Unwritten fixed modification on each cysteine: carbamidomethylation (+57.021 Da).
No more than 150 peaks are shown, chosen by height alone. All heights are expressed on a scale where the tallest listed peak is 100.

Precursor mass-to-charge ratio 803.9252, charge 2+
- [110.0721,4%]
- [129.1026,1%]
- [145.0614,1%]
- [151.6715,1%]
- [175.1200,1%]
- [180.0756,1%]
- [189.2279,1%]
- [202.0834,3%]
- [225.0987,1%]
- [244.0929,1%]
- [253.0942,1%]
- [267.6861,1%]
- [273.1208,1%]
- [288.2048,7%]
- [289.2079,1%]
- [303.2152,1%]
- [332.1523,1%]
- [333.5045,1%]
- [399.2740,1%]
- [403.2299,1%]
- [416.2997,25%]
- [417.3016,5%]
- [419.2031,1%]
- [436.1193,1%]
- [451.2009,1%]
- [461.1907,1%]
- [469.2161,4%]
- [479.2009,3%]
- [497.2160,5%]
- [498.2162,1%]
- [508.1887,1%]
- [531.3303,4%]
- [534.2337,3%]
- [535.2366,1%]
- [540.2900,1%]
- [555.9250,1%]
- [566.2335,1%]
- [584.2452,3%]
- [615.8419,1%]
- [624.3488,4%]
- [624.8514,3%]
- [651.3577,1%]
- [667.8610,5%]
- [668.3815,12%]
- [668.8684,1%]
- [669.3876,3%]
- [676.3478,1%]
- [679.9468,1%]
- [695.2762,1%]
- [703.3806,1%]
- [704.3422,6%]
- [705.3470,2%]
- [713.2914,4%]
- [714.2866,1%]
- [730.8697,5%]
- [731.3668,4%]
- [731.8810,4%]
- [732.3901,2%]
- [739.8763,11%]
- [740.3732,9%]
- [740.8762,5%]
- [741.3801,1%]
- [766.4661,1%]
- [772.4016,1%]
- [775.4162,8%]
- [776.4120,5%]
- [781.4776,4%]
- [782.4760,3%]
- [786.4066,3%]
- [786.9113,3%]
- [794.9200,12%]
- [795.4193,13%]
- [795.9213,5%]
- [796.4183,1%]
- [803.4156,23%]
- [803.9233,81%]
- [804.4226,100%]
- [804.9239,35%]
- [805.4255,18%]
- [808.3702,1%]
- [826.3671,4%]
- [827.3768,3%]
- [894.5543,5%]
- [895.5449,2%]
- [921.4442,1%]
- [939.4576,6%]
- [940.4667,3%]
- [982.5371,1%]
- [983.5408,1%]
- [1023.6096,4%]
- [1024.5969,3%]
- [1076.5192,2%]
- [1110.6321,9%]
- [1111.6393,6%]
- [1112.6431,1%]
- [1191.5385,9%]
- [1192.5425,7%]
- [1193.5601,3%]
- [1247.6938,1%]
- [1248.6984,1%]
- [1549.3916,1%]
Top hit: SGGASHSELIHN(+0.98)LRK
Match probability: 99%
Modifications: deamidation on N12 | Precursor mass error: +8.4 ppm | Backbone bonds with an ion: 13 of 14 | Source protein: Protein-L-isoaspartate(D-aspartate) O-methyltransferase (PCMT1, P22061) | Species: Homo sapiens
Peak identities: 303.2152: y(2) +RK | 416.2997: y(3) +L | 531.3303: y(4) +N(+0.98) | 668.3815: y(5) +H | 781.4776: y(6) +I | 894.5543: y(7) +L | 1023.6096: y(8) +E | 1110.6321: y(9) +S | 1247.6938: y(10) +H | 624.3488: y(10)++ | 667.8610: y(11)++ +S | 703.3806: y(12)++ +A | 145.0614: b(2) +SG | 202.0834: b(3) +G | 273.1208: b(4) +A | 497.2160: b(6) +SH | 584.2452: b(7) +S | 713.2914: b(8) +E | 826.3671: b(9) +L | 939.4576: b(10) +I | 1076.5192: b(11) +H | 1191.5385: b(12) +N(+0.98) | 730.8697: b(14)++ +LR | 129.1026: y(1)-H2O | 399.2740: y(3)-NH3 | 651.3577: y(5)-NH3 | 615.8419: y(10)-NH3++ | 479.2009: b(6)-H2O | 566.2335: b(7)-H2O | 695.2762: b(8)-H2O | 808.3702: b(9)-H2O | 921.4442: b(10)-H2O | 469.2161: a(6) | 794.9200: precursor-H2O++ | 803.9233: precursor++ | 225.0987: internal SH | 253.0942: internal HN(+0.98) | 110.0721: H immonium | 417.3016: y(3) iso1 | 498.2162: b(6) iso1 | 624.8514: y(10)++ iso1 | 669.3876: y(5) iso1 | 731.3668: b(14)++ iso1 | 782.4760: y(6) iso1 | 795.4193: precursor-H2O++ iso1 | 795.9213: precursor-H2O++ iso2 | 796.4183: precursor-H2O++ iso3 | 804.4226: precursor++ iso1 | 804.9239: precursor++ iso2 | 805.4255: precursor++ iso3 | 827.3768: b(9) iso1 | 940.4667: b(10) iso1 | 1111.6393: y(9) iso1 | 1112.6431: y(9) iso2 | 1192.5425: b(12) iso1 | 1248.6984: y(10) iso1

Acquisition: Material from Homo sapiens was analysed. The proteins underwent trypsin digestion. Fragmentation = HCD.